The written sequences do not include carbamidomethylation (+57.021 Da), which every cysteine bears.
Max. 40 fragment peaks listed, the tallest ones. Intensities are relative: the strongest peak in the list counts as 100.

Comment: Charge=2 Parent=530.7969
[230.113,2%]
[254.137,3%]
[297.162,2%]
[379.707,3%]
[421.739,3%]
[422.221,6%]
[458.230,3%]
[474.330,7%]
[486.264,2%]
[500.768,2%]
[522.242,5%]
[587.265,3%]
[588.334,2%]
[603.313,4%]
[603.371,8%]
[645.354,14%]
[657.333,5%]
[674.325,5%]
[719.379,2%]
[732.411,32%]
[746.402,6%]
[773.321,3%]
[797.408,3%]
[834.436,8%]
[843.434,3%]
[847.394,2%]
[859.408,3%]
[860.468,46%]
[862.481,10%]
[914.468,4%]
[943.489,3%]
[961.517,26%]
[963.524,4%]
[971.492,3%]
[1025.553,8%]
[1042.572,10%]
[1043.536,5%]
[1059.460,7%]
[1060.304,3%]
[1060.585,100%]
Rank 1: VTQEEIK[hydroxyisobutyryl]K, 75%; alternatively VTQEEIKK[hydroxyisobutyryl], 15%
Precursor neutral mass: 1059.579 Da
Ion assignments for the first candidate: 474.330 = y3, 603.371 = y4, 732.411 = y5, 860.468 = y6, 961.517 = y7, 458.230 = b4, 587.265 = b5, 914.468 = b7, 843.434 = y6-NH3, 421.739 = y6-H2O++, 422.221 = y6-NH3++, 1060.585 = p

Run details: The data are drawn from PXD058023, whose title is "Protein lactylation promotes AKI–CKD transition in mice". organism=Mus musculus. Recorded for this sample: material: kidney. Digestion of the proteins employed trypsin. Recorded on timsTOF Pro. Charge deconvolution was applied to those fragments whose charge was readable.